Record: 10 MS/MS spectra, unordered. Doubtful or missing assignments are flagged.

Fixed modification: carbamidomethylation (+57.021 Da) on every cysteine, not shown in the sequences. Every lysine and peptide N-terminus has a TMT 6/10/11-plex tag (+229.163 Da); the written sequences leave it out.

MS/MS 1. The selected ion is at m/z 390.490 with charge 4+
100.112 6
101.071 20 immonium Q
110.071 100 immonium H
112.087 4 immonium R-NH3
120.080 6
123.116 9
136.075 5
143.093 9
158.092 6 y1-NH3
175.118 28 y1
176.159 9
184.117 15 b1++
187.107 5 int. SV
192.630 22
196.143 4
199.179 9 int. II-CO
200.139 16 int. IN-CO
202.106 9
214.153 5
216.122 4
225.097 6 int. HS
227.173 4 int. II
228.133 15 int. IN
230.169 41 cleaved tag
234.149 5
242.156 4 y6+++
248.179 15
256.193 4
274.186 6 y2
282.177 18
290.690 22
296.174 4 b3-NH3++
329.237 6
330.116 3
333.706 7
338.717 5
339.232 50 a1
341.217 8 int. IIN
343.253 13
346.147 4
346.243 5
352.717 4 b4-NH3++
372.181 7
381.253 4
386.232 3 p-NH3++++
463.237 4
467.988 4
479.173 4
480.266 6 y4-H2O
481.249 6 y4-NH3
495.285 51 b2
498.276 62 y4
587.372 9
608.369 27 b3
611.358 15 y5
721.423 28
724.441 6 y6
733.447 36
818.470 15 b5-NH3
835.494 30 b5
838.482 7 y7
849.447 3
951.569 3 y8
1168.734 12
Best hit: HQIINLIHSVR 99%
Bond coverage: 9 of 10 | Order not fixed by the main ion series: H8-S9

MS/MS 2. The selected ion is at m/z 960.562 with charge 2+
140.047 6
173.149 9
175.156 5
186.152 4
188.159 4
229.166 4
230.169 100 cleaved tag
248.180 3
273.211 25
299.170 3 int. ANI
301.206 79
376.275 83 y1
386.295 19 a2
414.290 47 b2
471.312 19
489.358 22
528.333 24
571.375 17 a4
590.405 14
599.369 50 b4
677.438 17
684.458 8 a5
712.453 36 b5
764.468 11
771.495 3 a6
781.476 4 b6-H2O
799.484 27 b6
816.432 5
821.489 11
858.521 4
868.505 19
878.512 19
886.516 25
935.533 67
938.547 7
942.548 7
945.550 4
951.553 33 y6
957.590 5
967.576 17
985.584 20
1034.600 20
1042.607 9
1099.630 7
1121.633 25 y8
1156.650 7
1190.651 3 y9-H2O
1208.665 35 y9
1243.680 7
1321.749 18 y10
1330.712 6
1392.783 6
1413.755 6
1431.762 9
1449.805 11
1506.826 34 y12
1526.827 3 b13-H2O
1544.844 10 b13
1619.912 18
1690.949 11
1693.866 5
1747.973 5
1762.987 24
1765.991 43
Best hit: IAANISGLTDM(+15.99)LVK 15%; alternatively IAANISGLTDM(+15.99)VLK 10%

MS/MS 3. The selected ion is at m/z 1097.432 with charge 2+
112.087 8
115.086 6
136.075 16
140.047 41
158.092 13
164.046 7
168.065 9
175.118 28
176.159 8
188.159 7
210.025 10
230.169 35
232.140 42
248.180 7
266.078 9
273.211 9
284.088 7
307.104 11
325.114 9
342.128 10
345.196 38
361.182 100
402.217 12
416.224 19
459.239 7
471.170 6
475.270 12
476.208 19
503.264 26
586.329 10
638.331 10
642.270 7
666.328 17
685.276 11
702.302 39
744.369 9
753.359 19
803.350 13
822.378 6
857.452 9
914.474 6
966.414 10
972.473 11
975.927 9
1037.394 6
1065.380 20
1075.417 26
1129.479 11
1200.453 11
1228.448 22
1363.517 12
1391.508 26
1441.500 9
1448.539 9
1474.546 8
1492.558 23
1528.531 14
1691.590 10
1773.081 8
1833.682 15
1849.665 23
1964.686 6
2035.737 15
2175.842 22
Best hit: no peptide assigned

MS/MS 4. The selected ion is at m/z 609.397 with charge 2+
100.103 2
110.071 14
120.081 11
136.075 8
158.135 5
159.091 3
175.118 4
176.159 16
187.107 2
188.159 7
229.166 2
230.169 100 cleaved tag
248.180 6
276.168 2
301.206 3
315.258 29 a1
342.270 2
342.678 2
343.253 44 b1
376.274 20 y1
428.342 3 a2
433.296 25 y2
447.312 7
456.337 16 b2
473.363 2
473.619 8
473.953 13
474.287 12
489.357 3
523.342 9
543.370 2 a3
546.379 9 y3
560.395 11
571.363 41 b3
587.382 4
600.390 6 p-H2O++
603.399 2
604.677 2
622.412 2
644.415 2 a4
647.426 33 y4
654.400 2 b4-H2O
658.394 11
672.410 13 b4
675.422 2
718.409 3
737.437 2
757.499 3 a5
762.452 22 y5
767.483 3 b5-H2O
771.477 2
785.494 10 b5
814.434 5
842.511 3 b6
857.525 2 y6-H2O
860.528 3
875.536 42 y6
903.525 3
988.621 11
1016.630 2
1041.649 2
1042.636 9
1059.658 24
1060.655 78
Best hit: ILDTIGK 90%
Bond coverage: 6 of 6 | Order not fixed by the main ion series: none

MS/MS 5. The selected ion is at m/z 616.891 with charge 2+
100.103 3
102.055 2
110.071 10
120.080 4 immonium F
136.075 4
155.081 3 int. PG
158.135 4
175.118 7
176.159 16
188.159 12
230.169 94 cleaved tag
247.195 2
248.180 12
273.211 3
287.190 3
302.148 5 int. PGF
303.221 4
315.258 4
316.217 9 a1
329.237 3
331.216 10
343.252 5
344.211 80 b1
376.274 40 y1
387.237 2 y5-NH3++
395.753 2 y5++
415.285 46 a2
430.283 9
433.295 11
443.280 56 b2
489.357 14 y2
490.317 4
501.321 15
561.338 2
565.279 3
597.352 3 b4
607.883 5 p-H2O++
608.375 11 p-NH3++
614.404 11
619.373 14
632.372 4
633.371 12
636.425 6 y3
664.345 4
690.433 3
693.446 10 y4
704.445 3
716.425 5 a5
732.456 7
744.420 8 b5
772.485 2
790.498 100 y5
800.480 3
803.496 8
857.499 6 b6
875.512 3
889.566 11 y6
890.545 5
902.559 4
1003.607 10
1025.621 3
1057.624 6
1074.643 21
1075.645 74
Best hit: NVPGFLK 85%
Bond coverage: 6 of 6 | Order not fixed by the main ion series: none

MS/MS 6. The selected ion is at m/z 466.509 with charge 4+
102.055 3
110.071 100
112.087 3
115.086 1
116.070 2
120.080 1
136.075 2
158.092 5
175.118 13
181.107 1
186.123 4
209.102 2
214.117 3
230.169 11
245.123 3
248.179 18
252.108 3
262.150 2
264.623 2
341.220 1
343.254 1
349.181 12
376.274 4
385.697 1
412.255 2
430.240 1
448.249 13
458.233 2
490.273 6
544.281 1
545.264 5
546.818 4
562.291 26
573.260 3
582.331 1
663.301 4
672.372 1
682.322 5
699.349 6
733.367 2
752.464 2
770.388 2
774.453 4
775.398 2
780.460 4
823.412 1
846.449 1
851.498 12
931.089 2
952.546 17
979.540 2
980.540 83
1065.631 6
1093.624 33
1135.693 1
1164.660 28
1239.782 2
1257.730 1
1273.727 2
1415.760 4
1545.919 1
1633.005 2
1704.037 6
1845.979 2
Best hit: no reliable match

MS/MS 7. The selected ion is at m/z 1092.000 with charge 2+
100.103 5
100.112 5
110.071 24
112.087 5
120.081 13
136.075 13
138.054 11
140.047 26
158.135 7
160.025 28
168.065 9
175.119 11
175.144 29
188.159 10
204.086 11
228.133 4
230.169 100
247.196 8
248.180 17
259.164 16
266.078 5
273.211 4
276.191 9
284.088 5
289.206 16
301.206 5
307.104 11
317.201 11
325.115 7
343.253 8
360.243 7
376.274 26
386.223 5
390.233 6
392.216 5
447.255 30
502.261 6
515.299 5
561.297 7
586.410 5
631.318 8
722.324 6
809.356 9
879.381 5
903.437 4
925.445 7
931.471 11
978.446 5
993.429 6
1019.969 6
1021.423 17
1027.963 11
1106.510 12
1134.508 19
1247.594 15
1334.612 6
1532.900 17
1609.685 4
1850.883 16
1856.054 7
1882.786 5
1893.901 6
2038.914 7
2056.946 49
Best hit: no reliable match

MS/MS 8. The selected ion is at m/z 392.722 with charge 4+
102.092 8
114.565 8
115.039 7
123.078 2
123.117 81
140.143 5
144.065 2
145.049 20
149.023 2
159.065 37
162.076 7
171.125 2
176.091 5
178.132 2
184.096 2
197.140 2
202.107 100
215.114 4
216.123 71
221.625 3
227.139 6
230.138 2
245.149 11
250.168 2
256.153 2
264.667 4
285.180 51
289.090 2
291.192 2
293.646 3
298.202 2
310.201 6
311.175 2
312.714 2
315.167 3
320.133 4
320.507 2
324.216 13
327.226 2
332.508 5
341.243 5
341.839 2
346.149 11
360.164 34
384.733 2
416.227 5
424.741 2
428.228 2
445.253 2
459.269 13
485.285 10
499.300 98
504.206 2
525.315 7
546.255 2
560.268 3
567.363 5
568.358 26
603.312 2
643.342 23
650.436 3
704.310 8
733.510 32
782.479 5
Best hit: unidentified

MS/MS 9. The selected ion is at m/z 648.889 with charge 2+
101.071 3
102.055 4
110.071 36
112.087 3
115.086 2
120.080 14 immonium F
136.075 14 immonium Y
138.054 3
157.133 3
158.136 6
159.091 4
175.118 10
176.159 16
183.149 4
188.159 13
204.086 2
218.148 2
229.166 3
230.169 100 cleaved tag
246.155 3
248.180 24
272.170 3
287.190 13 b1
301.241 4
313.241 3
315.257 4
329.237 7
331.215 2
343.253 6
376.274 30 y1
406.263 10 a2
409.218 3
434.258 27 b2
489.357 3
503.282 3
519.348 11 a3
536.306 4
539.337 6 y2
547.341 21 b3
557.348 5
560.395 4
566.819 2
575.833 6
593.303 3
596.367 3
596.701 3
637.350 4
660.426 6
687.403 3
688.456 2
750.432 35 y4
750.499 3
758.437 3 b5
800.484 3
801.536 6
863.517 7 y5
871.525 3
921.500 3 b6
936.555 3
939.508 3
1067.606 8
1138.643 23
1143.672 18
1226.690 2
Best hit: GFLPNYK 55%

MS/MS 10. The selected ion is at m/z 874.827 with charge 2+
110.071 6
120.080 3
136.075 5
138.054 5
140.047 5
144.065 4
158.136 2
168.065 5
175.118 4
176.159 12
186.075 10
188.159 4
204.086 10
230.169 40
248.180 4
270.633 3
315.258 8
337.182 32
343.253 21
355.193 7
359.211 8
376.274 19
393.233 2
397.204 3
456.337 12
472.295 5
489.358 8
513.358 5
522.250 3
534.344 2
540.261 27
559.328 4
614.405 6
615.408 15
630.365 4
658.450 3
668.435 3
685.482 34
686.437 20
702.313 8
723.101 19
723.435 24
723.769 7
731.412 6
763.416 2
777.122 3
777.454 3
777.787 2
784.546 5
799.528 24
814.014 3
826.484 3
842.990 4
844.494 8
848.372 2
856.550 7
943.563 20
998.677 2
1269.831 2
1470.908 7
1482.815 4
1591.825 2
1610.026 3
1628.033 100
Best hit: none found

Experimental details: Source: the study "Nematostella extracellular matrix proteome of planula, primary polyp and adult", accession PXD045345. This sample is of Nematostella vectensis origin. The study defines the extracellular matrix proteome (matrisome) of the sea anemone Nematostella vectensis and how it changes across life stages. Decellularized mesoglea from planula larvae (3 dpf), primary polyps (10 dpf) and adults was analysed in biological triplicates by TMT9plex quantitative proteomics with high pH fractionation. Protein digestion was performed with trypsin. The mass spectrometer used for acquisition was Q Exactive.